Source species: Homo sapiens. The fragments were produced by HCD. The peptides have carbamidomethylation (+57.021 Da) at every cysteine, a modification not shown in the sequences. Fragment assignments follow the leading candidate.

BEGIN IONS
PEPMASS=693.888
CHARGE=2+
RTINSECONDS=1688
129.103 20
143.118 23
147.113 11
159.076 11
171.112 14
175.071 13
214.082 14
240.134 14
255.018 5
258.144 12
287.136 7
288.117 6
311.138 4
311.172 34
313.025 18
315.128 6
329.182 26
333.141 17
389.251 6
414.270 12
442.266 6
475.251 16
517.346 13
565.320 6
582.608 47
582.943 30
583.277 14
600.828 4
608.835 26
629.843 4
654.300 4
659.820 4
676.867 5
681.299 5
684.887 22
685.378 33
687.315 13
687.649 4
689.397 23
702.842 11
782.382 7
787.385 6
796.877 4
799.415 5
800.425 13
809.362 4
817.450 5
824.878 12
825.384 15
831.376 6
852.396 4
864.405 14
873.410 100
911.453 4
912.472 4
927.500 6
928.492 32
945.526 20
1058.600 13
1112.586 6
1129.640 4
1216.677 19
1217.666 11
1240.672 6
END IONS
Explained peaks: 129.103 is y(1)-H2O+, 143.118 is a(2)+, 147.113 is y(1)+, 159.076 is int. SA, 171.112 is b(2)+, 240.134 is b(3)-H2O+, 258.144 is b(3)+, 311.172 is b(4)-H2O+, 329.182 is b(4)+, 389.251 is y(3)+, 414.270 is a(5)+, 442.266 is b(5)+, 517.346 is y(4)+, 565.320 is y(10)++, 608.835 is y(11)++, 684.887 is precursor-H2O++, 685.378 is precursor-NH3++, 689.397 is y(6)+, 800.425 is y(7)-NH3+, 817.450 is y(7)+, 927.500 is y(8)-H2O+, 928.492 is y(8)-NH3+, 945.526 is y(8)+, 1058.600 is y(9)+, 1112.586 is b(11)+, 1129.640 is y(10)+, 1216.677 is y(11)+, 1240.672 is b(12)+
Candidates: {"GISAIQQGDKNKK": "99%"}
PTMs: none | Chemical formula: C58H103N19O20 | Monoisotopic mass: 1385.7627 Da | Intensity explained: 49% | Bond coverage: 10 of 12 | Protein match: Fanconi anemia group M protein (FANCM, Q8IYD8) | Location: 430-442 | Observed mass: 1385.761 Da